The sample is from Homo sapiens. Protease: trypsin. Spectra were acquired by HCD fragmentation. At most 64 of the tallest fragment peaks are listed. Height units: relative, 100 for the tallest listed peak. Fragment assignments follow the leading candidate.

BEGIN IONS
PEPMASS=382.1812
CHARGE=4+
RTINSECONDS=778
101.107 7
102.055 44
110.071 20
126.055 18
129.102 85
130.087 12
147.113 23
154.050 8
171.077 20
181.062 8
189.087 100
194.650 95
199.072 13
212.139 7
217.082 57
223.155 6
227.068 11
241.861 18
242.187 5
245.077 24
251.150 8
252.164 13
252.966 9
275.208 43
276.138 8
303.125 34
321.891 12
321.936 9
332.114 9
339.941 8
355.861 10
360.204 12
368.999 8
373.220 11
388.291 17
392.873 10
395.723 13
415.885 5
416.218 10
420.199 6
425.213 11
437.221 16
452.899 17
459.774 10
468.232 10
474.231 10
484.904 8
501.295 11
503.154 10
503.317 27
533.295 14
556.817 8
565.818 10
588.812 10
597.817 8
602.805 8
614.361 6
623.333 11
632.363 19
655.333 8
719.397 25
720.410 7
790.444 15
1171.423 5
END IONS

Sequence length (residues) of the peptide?
It has 13 residues.

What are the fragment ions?
y1 at 147.11; y2 at 275.21; y3 at 388.29; y3++ at 194.65; y4 at 503.32; y4++ at 252.16; y5 at 632.36; y6 at 719.40; y6++ at 360.20; y7 at 790.44; y7++ at 395.72; y8++ at 459.77; y9++ at 533.30; y9+++ at 355.86; y10++ at 597.82; y11++ at 655.33; y11+++ at 437.22; b2 at 217.08; b3 at 332.11; y1-H2O at 129.10; y1-NH3 at 130.09; y5-H2O at 614.36; y10-H2O++ at 588.81; b2-H2O at 199.07; a2 at 189.09; int ED-H2O at 227.07; int LK at 242.19; int ED at 245.08; int M[Oxidation]K at 276.14; int KASE at 416.22; Imm-K at 101.11; Imm-E at 102.06

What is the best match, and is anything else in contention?
#1 SEDEM[Oxidation]KASEDLKK (confidence 0.99)